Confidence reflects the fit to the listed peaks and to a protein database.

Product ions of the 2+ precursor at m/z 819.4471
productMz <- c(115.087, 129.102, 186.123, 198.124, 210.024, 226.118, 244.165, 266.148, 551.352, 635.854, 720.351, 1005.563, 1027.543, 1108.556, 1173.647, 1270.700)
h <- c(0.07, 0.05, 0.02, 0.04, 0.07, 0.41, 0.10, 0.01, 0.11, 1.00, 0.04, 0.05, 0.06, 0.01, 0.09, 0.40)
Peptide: AAPQPPAPVEEPPLPK
Confidence: 90%
Lower-ranked matches: none in contention
PTMs: none; Precursor mass error: -1.7 ppm; Explained intensity: 92%; Cleavages seen: 5 of 15; Protein match: Protein TonB (tonB, Q88C75); Position in protein: 63-78; Taxon: Pseudomonas putida; Precursor neutral mass: 1636.880 Da; Residues whose order the peaks leave open: A1-Q4, P6-A7, P8-E11, P12-L14, P15-K16
Interpreted peaks: 115.087 -> a2, 129.102 -> y1-H2O, 198.124 -> internal PQ-CO, 226.118 -> internal PQ, 244.165 -> y2, 266.148 -> internal PPA, 551.352 -> y5, 635.854 -> y12++, 1005.563 -> y9, 1173.647 -> y11, 1270.700 -> y12

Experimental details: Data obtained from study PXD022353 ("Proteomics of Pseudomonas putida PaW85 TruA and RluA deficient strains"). The sample comes from Pseudomonas putida KT2440. Proteins were proteolysed with trypsin. For these measurements the instrument was LTQ Orbitrap XL.